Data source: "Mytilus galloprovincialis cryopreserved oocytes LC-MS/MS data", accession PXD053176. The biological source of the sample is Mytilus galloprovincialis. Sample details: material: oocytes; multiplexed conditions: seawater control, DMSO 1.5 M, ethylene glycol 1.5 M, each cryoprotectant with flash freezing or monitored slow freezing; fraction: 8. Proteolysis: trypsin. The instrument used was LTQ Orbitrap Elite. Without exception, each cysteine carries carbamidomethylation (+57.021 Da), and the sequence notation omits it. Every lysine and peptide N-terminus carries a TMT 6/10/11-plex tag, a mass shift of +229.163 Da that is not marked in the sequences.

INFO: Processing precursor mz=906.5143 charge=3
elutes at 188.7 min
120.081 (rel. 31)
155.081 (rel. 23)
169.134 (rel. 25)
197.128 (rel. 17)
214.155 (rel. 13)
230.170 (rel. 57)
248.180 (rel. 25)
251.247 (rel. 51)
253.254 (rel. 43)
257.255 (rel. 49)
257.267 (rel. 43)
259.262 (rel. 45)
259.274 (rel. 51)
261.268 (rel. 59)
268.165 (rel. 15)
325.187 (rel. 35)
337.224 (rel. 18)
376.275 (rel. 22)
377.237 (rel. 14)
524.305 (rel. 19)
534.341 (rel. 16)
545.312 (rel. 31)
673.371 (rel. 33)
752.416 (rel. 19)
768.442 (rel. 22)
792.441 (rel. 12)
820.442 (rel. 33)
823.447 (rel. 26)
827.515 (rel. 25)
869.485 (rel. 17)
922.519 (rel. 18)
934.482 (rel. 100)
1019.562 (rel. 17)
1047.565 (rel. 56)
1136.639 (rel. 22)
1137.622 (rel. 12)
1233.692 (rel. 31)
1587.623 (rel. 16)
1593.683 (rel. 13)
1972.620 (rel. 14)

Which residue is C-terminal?
K, that is, lysine.

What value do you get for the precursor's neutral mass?
(m/z − 1.00728) × 3 = 2716.521 Da.

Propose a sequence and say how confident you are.
LSDQFNLPVQLPPGLTSGTFK
Confidence: 0.99

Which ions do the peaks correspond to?
- 120.081: imm. F
- 230.170: cleaved tag
- 268.165: PGL internal
- 325.187: NLP internal
- 376.275: y1
- 545.312: b3
- 673.371: b4
- 768.442: y5
- 792.441: a5
- 820.442: b5
- 869.485: y6
- 934.482: b6
- 1047.565: b7
- 1136.639: y9
- 1233.692: y10

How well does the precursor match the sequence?
The expected m/z is 906.5141, making the error +0.2 ppm.

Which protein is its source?
Receptor ligand binding region domain-containing protein (MGAL_10B090622, A0A8B6HC44), residues 973 to 993; the same sequence is also encoded elsewhere (other genes: 1).